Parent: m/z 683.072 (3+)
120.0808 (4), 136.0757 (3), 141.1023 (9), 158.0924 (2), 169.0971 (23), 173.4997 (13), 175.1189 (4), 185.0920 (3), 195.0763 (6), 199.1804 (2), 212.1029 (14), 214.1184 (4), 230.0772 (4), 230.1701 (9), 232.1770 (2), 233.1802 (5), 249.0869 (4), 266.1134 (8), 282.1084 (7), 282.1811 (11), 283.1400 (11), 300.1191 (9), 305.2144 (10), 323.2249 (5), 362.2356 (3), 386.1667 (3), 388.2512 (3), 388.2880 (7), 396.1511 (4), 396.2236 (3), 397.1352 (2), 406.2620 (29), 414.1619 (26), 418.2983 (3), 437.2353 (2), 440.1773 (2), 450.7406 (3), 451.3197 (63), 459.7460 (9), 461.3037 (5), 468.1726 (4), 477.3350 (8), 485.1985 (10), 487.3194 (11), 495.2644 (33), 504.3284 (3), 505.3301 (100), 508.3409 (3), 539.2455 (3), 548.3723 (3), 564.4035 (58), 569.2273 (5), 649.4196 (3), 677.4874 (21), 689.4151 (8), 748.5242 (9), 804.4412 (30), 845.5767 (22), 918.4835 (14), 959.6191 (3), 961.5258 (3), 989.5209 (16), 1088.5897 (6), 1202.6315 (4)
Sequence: (+304.21)-TVPSDNAVNPAILK(+304.21) - very high, 99%
Monoisotopic mass: 2046.1970 Da; Matched intensity: 76%; Bond coverage: 12 of 13; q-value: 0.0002; Precursor neutral mass: 2046.194 Da
Marked peaks:
mz,ion
505.3301,b2
451.3197,y1
564.4035,y2
804.4412,b5
406.2620,b1
414.1619,PSDN internal
169.0971,PA internal
845.5767,y5
677.4874,y3
989.5209,b7
212.1029,NP internal
918.4835,b6
283.1400,NPA internal
282.1811,PAI internal
487.3194,b2-H2O
305.2144,whole tag
485.1985,PSDNA internal
748.5242,y4
141.1023,PA-CO internal
300.1191,PSD internal
689.4151,b4
477.3350,a2
282.1084,PSD-H2O internal
1088.5897,b8
1202.6315,b9
230.0772,DN internal
214.1184,VN internal
959.6191,y6
961.5258,a7
396.2236,NPAI internal
185.0920,PS internal

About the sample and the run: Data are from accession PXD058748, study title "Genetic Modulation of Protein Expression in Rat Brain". Source organism: Rattus norvegicus. Experimental condition: material: whole brain. The proteins were cleaved with trypsin. The mass spectrometer used was Orbitrap Fusion, with HCD as the fragmentation method.